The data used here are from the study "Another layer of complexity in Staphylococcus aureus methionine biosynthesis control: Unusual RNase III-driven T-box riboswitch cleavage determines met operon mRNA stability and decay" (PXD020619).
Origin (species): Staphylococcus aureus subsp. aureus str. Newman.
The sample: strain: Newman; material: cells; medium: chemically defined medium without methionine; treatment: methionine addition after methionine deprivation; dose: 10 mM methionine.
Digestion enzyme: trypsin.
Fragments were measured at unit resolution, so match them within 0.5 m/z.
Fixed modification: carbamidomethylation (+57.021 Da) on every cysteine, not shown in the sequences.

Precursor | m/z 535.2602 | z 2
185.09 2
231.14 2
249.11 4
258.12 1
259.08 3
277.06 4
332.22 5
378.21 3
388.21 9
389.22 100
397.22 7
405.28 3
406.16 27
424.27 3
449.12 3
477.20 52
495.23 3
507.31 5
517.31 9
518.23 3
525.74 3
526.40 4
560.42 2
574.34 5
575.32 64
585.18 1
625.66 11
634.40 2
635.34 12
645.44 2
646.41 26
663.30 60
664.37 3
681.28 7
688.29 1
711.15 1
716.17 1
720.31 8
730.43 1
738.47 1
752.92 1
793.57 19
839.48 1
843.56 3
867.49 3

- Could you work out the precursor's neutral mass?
  First m/z − 1.00728, then × 2: 1068.506 Da.

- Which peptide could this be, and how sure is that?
  EFFAWGFR(+10.01) (0.99)

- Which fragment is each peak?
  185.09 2 ?
231.14 2 ?
249.11 4 a2+
258.12 1 ?
259.08 3 b2-H2O+
277.06 4 b2+
332.22 5 y2+
378.21 3 ?
388.21 9 ?
389.22 100 y3+
397.22 7 y6++
405.28 3 ?
406.16 27 b3-H2O+
424.27 3 b3+
449.12 3 ?
477.20 52 b4-H2O+
495.23 3 b4+
507.31 5 ?
517.31 9 ?
518.23 3 ?
525.74 3 ?
526.40 4 prec-H2O++
560.42 2 ?
574.34 5 ?
575.32 64 y4+
585.18 1 ?
625.66 11 ?
634.40 2 ?
635.34 12 ?
645.44 2 ?
646.41 26 y5+
663.30 60 b5-H2O+
664.37 3 b5-H2O+ iso1
681.28 7 b5+
688.29 1 ?
711.15 1 ?
716.17 1 ?
720.31 8 b6-H2O+
730.43 1 ?
738.47 1 ?
752.92 1 ?
793.57 19 y6+
839.48 1 ?
843.56 3 ?
867.49 3 b7-H2O+